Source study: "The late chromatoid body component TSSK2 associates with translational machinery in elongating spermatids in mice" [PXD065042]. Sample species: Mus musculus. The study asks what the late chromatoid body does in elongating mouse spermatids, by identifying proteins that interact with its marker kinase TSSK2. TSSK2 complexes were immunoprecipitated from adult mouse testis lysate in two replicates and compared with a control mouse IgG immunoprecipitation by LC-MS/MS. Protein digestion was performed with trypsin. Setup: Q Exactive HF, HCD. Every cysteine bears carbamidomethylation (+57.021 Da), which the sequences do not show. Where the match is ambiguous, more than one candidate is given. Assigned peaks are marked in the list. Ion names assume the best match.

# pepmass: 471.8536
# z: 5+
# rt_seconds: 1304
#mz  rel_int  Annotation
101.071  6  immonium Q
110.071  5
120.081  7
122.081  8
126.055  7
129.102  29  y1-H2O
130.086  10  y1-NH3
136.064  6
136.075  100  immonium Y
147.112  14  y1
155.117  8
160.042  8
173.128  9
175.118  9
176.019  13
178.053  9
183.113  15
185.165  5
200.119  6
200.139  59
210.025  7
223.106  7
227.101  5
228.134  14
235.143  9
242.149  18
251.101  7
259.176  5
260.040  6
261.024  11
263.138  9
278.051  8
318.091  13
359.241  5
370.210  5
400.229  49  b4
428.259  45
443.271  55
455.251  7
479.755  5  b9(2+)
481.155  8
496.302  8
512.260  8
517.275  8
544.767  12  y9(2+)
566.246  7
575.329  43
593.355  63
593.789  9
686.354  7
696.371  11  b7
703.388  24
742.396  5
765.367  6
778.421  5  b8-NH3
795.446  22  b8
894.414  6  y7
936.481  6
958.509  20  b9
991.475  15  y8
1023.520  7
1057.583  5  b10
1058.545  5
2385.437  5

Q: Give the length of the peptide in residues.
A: Number of residues: 21.

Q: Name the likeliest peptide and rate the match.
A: GSVRAPQVYVLPPPEEEMTKK 99%
Likely interfering peptide: NLYSDDIPHALR (3+), giving y1 = 175.118, b2 = 228.134, y3 = 359.241, y5 = 593.355, y8 = 936.481, y9 = 1023.520